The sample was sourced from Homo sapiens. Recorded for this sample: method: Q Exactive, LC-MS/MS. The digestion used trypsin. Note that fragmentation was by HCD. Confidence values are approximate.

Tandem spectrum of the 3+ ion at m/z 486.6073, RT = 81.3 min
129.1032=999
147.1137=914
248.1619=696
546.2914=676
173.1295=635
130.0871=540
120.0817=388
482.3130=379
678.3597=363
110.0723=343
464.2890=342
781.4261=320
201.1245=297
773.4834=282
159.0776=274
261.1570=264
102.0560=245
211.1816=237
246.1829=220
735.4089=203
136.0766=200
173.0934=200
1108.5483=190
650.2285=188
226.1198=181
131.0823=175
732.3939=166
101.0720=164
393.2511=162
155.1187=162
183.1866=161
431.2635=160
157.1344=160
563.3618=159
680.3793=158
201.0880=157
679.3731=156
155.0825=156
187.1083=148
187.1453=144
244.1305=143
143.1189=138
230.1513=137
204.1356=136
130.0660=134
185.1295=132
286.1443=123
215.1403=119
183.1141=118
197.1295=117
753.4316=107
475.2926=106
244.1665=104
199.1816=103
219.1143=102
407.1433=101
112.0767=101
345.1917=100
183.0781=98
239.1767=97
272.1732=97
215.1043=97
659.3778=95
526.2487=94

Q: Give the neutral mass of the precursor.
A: 1456.800 Da, which is the difference m/z − 1.00728 multiplied by 3.

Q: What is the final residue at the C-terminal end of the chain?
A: Lysine (K)

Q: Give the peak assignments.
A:
a1	102.0560
y1-H2O	129.1032
y1-NH3	130.0871
y2^2	131.0823
y1	147.1137
a2	173.0934
b2-H2O	183.0781
b2	201.0880
y2-NH3	244.1305
y2	261.1570
y4	431.2635
y5	546.2914
y6	659.3778
b6-H2O	680.3793
b7-H2O	781.4261

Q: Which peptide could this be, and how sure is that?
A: EALLRDTIN[Deamidated]GLNK (secure)

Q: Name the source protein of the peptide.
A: Peptide-N(4)-(N-acetyl-beta-glucosaminyl)asparagine amidase (NGLY1, Q96IV0), residues 407 to 419.

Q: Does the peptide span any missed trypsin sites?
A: Count: 1. Location: after R5.

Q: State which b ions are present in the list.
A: b2.